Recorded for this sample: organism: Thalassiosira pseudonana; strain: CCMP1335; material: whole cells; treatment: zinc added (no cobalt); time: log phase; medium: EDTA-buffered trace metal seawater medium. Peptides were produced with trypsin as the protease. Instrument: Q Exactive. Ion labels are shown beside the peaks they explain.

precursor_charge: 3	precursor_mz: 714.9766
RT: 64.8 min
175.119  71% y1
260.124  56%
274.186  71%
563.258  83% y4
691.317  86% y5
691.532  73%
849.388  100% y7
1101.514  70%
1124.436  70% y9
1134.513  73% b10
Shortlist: {"YKDIGENQADC(cam)SAQC(cam)VER": "fairly high"}
Modified residues: carbamidomethylation on C11 and carbamidomethylation on C15
Calculated mass: 2141.9106 Da
Mass error: -1.2 ppm
Intensity explained: 64%
Backbone bonds with an ion: 6 of 17
From protein: Uncharacterized protein (THAPS_25387, B5YLZ3)
Protein positions: 62-79
Neutral mass: 2141.908 Da
Residues whose order the peaks leave open: Y1-A9, S12-A13, C15-E17